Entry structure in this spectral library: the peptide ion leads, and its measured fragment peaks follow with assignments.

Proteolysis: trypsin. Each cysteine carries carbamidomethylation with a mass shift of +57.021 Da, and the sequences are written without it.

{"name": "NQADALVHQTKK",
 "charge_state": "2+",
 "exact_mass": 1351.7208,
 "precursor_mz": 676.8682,
 "peak_mz": [110.071, 129.102, 130.086, 132.077, 147.113, 175.119, 209.056, 214.512, 214.525, 215.139, 220.119, 221.103, 226.082, 230.149, 243.109, 243.134, 248.113, 249.098, 266.123, 297.119, 314.145, 376.254, 394.135, 463.230, 483.182, 495.267, 504.315, 538.216, 544.789, 555.816, 611.833, 625.336, 641.373, 644.825, 651.333, 658.392, 659.351, 659.843, 667.869, 668.348, 734.385, 735.378, 740.440, 853.522, 862.474, 916.473, 924.563, 980.467, 1039.591, 1045.514, 1088.574, 1110.514, 1110.628],
 "relInt": [70, 445, 90, 445, 221, 78, 108, 646, 120, 368, 102, 92, 427, 90, 670, 300, 181, 398, 157, 74, 107, 73, 67, 59, 60, 77, 76, 71, 196, 69, 70, 78, 472, 82, 67, 79, 81, 101, 60, 408, 313, 78, 346, 192, 74, 62, 194, 91, 464, 88, 1000, 62, 833],
 "ion": ["immonium H", "y1-H2O", "y1-NH3", "", "y1", "", "", "", "", "", "", "", "b2-NH3", "int(TK)", "b2", "", "", "", "int(HQ)", "b3-NH3", "b3", "y3", "", "", "b5-NH3", "int(HQTK)", "y4", "", "", "y10++", "", "", "y5", "", "", "", "", "", "prec-H2O++", "prec-NH3++", "", "", "y6", "y7", "", "", "y8", "", "y9", "", "", "", "y10"]}
Confidence: high, 99%

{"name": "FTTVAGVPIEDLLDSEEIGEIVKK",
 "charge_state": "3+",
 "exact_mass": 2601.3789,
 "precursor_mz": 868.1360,
 "peak_mz": [101.071, 110.071, 120.081, 129.102, 130.086, 136.075, 147.112, 159.091, 169.133, 171.113, 173.128, 175.119, 176.107, 183.112, 183.149, 185.128, 187.144, 197.128, 199.180, 201.123, 211.144, 216.097, 221.128, 226.118, 228.134, 229.118, 231.112, 232.140, 243.109, 244.092, 249.123, 275.207, 296.196, 298.175, 311.171, 314.150, 316.149, 332.159, 340.185, 374.275, 395.263, 406.171, 414.752, 431.227, 455.212, 519.291, 568.299, 673.423, 796.412, 828.497, 858.948, 919.541, 964.014, 976.558, 1012.501, 1042.062, 1047.592, 1077.577, 1118.553, 1131.625, 1217.698, 1246.650, 1330.775, 1359.735],
 "relInt": [109, 136, 764, 467, 154, 468, 285, 155, 151, 128, 257, 258, 185, 115, 333, 104, 107, 251, 146, 388, 307, 117, 205, 144, 166, 128, 306, 122, 152, 237, 197, 121, 147, 113, 137, 228, 123, 601, 142, 105, 112, 139, 161, 124, 310, 419, 159, 225, 136, 278, 155, 133, 1000, 574, 102, 148, 517, 179, 112, 253, 530, 402, 162, 268],
 "ion": ["", "", "immonium F", "y1-H2O", "y1-NH3", "", "y1", "", "", "", "", "", "", "", "", "", "", "", "", "", "", "", "a2", "", "int(VAG)", "", "b2-H2O", "", "", "", "b2", "y2", "", "", "", "", "int(LDS)", "b3-H2O", "int(PIE)", "y3", "", "", "", "b4-H2O", "int(PIED)", "", "int(PIEDL)", "y6", "", "", "y15++", "", "y17++", "", "", "y19++", "", "y20++", "", "y10", "", "y11", "", "y12"]}
Confidence: high, 99%

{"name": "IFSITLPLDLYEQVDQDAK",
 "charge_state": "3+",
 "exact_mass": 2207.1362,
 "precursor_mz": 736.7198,
 "peak_mz": [120.081, 129.102, 130.086, 136.076, 147.113, 173.128, 183.149, 187.144, 199.180, 201.123, 211.144, 215.139, 218.150, 227.175, 233.165, 240.097, 244.092, 261.159, 284.160, 293.113, 302.171, 310.212, 326.171, 330.181, 333.176, 348.191, 359.119, 379.233, 397.244, 411.260, 413.218, 421.171, 431.229, 439.254, 443.224, 444.208, 461.235, 510.328, 526.302, 544.312, 562.322, 576.262, 602.318, 639.386, 647.349, 657.396, 675.329, 675.404, 731.360, 767.374, 785.375, 786.363, 803.388, 834.467, 859.421, 914.421, 932.430, 933.534, 1000.571, 1046.620, 1095.496, 1208.573, 1323.606, 1533.741],
 "relInt": [399, 169, 98, 869, 223, 167, 246, 107, 128, 198, 151, 114, 380, 137, 686, 123, 127, 350, 268, 163, 236, 113, 1000, 397, 231, 170, 133, 123, 248, 127, 110, 99, 247, 376, 108, 178, 314, 139, 258, 404, 174, 764, 114, 127, 121, 282, 612, 200, 138, 191, 122, 302, 505, 158, 145, 199, 756, 171, 99, 165, 625, 119, 254, 259],
 "ion": ["immonium F", "y1-H2O", "y1-NH3", "immonium Y", "y1", "", "int(LP-CO)", "int(IT-CO)", "", "y2-NH3", "int(LP)", "int(IT)", "y2", "", "a2", "", "int(DQ)", "b2", "int(SIT-H2O)", "int(YE)", "int(SIT)", "", "int(PLD)", "b3-H2O", "y3", "b3", "int(DQD)", "", "", "", "", "int(YEQ)", "", "int(LPLD)", "y4-H2O", "y4-NH3", "y4", "", "", "b5-H2O", "b5", "y5", "int(PLDLY)", "", "", "b6-H2O", "y6", "b6", "int(PLDLYE)", "y13++", "y7-H2O", "y7-NH3", "y7", "", "", "y8-H2O", "y8", "", "b9", "", "y9", "y10", "y11", "y13"]}
Confidence: high, 99%

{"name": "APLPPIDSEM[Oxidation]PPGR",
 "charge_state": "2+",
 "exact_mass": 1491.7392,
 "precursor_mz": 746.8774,
 "peak_mz": [110.071, 120.081, 126.055, 129.102, 130.086, 136.076, 141.102, 147.113, 169.097, 175.118, 183.149, 187.144, 211.144, 217.081, 264.170, 266.149, 282.181, 308.196, 351.239, 379.233, 409.219, 423.223, 426.245, 525.763, 548.757, 557.763, 573.283, 574.289, 597.283, 606.288, 715.376, 725.360, 786.332, 789.354, 840.382, 904.383, 953.467, 1017.462, 1050.519, 1114.517, 1147.571, 1211.570, 1260.656, 1324.654],
 "relInt": [18, 18, 12, 24, 10, 23, 76, 18, 146, 31, 54, 10, 40, 11, 79, 11, 36, 20, 13, 37, 11, 46, 57, 26, 11, 110, 19, 258, 22, 1000, 12, 29, 14, 63, 28, 58, 10, 32, 99, 149, 112, 151, 23, 35],
 "ion": ["", "", "", "", "", "", "a2", "", "b2", "y1", "int(PL-CO)", "", "int(PL)", "int(SE)", "b3-H2O", "", "b3", "int(PLP)", "a4", "b4", "y4-NH3", "int(PPID)", "y4", "y10-CH4SO++", "y10-H2O++", "y10++", "y5", "y11-CH4SO++", "y11-H2O++", "y11++", "", "y7-CH4SO", "", "y7", "y8-CH4SO", "y8", "y9-CH4SO", "y9", "y10-CH4SO", "y10", "y11-CH4SO", "y11", "y12-CH4SO", "y12"]}
Confidence: high, 99%